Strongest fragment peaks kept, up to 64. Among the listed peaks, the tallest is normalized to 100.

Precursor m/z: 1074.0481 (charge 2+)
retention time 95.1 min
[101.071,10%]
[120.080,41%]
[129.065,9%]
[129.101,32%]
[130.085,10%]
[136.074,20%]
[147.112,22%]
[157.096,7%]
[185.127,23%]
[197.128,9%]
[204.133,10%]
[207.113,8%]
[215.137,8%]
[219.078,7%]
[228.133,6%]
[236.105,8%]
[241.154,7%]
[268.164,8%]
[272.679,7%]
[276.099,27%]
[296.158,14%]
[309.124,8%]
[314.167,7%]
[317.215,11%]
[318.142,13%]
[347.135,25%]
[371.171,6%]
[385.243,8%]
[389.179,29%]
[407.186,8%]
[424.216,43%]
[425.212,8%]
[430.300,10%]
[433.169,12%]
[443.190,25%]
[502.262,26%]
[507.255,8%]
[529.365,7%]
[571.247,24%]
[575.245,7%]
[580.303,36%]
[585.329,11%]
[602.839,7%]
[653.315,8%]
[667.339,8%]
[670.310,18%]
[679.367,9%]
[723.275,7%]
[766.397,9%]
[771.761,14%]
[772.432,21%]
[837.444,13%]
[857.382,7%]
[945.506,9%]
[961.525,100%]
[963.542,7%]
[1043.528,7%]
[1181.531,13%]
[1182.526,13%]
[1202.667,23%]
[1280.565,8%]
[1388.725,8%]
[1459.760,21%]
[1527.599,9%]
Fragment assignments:
- 147.112: y1
- 317.215: y3
- 430.300: y4
- 529.365: y5
- 961.525: y9
- 1202.667: y11
- 1388.725: y13
- 1459.760: y14
- 314.167: b3
- 129.101: y1-H2O
- 130.085: y1-NH3
- 296.158: b3-H2O
- 443.190: b4-H2O
- 571.247: b5-H2O
- 670.310: b6-H2O
- 215.137: a2
- 318.142: PYG internal
- 347.135: AM[Oxidation]Q internal
- 389.179: QPY internal
- 433.169: PYGD internal
- 502.262: LQPY internal
- 101.071: imm Q
- 136.074: imm Y
Ranked matches: {"ELAM[Oxidation]QVADALQPYGDVLGLK": "90%"}
Modifications: oxidation on M4
Monoisotopic mass: 2146.0980 Da
Error: -7.6 ppm
Explained intensity: 49%
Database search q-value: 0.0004
Protein: ATP-dependent RNA helicase (SCO4096, Q9RKJ0)
Organism: Streptomyces coelicolor
Observed mass: 2146.082 Da
Order not fixed by the main ion series: E1-A3, M4-V6, D8-A9, L10-Q11, P12-D15, G18-L19

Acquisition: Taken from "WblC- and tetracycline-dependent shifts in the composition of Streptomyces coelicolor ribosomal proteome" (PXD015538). Material from Streptomyces coelicolor A3(2) was analysed. Sample details: strain: A3(2); material: 70S ribosome fraction; genotype: wblC deletion mutant; treatment: tetracycline; dose: 0.25 µg/ml; time: 2 h. The enzyme used for digestion was trypsin. Instrument = Q Exactive; fragmentation = HCD.